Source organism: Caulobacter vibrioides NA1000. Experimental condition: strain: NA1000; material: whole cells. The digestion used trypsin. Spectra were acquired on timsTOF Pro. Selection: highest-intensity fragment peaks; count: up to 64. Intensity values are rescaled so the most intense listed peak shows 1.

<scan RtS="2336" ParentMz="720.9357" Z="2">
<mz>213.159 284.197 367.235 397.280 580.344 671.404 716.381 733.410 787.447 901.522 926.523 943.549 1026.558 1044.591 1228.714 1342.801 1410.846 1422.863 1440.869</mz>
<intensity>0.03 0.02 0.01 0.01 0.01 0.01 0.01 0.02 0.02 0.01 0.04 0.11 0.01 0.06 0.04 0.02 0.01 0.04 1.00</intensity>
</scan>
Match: VLALTPISAFRPR 99%
Modifications: none | Chemical formula: C67H113N19O16 | Monoisotopic mass: 1439.8613 Da | Intensity explained: 91% | Bond coverage: 6 of 12 | Protein match: NAD kinase (nadK, P58056) | Residues: 177-189 | Taxon: Caulobacter vibrioides | Precursor neutral mass: 1439.857 Da | Order not fixed by the main ion series: P6-I7, S8-R13
Marked peaks: parent+ = 1440.869 | y8+ = 943.549 | y9+ = 1044.591 | y8-NH3+ = 926.523 | y11+ = 1228.714 | b2+ = 213.159 | b3+ = 284.197 | y6+ = 733.410 | y12++ = 671.404 | b4+ = 397.280 | y6-NH3+ = 716.381